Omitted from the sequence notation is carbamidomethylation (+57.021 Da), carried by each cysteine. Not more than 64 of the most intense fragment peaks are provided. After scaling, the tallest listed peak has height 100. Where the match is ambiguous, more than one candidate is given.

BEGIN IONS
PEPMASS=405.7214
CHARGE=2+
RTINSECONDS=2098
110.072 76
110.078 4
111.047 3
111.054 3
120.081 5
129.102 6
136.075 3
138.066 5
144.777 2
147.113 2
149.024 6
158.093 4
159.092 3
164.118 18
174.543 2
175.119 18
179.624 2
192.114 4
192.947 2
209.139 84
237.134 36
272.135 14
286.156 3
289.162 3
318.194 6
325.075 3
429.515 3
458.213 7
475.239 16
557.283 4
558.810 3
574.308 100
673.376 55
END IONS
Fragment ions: y1 +R at 175.119 | y2 +N at 289.162 | y3 +W at 475.239 | y4 +V at 574.308 | y5 +V at 673.376 | b2 +HV at 237.134 | y1-NH3 at 158.093 | y2-NH3 at 272.135 | y3-NH3 at 458.213 | y4-NH3 at 557.283 | b3-H2O at 318.194 | a2 at 209.139 | VW internal at 286.156 | immonium H at 110.072 | immonium W at 159.092
Suggested sequence: HVVWNR
Est. probability: 99%
Matched intensity: 85%; Bonds covered: 5 of 5; Species: Homo sapiens; Residues the ladder does not order: none

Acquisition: Origin (species): Homo sapiens. The fragments were produced by HCD.